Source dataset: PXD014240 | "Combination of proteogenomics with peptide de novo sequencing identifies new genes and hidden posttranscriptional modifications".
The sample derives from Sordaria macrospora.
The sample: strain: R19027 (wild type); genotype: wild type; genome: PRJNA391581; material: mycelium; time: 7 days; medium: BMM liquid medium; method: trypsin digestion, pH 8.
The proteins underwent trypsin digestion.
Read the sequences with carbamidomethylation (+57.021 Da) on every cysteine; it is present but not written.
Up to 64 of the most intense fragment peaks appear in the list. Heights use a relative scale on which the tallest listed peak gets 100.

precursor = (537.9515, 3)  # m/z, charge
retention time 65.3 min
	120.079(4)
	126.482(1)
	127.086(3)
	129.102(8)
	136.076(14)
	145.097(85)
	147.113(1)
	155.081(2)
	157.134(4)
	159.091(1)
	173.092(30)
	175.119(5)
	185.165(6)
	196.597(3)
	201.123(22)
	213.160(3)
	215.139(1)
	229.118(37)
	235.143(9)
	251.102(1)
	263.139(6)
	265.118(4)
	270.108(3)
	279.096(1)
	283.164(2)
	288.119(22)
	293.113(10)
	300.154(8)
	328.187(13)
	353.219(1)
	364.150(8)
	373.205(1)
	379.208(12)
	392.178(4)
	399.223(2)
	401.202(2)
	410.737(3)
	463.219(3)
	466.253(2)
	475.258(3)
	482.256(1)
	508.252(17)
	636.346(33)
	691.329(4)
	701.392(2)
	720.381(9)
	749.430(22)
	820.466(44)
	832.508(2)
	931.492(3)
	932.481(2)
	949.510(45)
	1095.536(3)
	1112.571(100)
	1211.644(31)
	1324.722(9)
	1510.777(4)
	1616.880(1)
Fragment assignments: 175.119 is y(1) +R, 379.208 is y(3) +GF, 508.252 is y(4) +E, 636.346 is y(5) +K, 749.430 is y(6) +I, 820.466 is y(7) +A, 410.737 is y(7)^2+, 949.510 is y(8) +E, 475.258 is y(8)^2+, 1112.571 is y(9) +Y, 1211.644 is y(10) +V, 1324.722 is y(11) +L, 720.381 is y(12)^2+ +D, 1510.777 is y(13) +A, 173.092 is b(2) +TA, 288.119 is b(3) +D, 401.202 is b(4) +L, 931.492 is y(8)-H2O, 932.481 is y(8)-NH3, 466.253 is y(8)-H2O^2+, 1095.536 is y(9)-NH3, 155.081 is b(2)-H2O, 270.108 is b(3)-H2O, 482.256 is b(5)-H2O, 145.097 is a(2), 373.205 is a(4), 185.165 is int. LV-CO, 201.123 is int. DL-CO, 213.160 is int. LV, 229.118 is int. DL, 235.143 is int. VY-CO, 263.139 is int. VY, 265.118 is int. YE-CO, 293.113 is int. YE, 300.154 is int. ADL, 328.187 is int. DLV, 364.150 is int. YEA, 392.178 is int. VYE, 399.223 is int. ADLV, 463.219 is int. VYEA, 120.079 is immonium F, 136.076 is immonium Y
Suggested sequence: TADLVYEAIKEGFR
Match confidence: 99%
Modifications: none | Theoretical neutral mass: 1610.8304 Da | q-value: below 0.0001 | Organism: Sordaria macrospora | Observed mass: 1610.833 Da